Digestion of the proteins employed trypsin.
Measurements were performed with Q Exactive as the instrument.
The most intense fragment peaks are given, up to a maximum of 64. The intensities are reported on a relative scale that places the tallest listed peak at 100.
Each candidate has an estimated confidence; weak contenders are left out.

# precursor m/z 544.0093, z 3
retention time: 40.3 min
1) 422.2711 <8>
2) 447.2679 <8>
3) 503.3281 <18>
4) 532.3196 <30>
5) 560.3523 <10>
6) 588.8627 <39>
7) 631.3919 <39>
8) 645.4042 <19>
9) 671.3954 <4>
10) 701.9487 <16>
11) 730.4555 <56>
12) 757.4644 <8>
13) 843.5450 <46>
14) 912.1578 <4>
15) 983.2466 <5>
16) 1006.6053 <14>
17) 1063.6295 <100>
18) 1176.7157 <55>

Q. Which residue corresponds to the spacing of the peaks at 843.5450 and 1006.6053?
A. The peaks are 163.0603 apart, matching tyrosine (Y) with residue mass 163.0633.

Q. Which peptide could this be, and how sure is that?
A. VQLLLGYLVQSIKR
Certainty: near certain, 99%
Next best: none

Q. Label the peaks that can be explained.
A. y9 at 1063.63, y6 at 730.46, y10 at 1176.72, y7 at 843.55, y5 at 631.39, y10²⁺ at 588.86, y9²⁺ at 532.32, y11²⁺ at 645.40, y4 at 503.33, y12²⁺ at 701.95, y8 at 1006.61, y13-NH3²⁺ at 757.46, y7²⁺ at 422.27

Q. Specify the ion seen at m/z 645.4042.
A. m/z 645.4042 is labelled y11²⁺, which refers to the last 11 residues (LLGYLVQSIKR), charge 2+.

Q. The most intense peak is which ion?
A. m/z 1063.6295: y9, the last 9 residues (GYLVQSIKR), charge 1+.

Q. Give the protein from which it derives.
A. Alternative NAD(P)H-ubiquinone oxidoreductase C1, chloroplastic/mitochondrial (NDC1, Q8GXR9), residues 304 to 317 (shared; other genes: 1).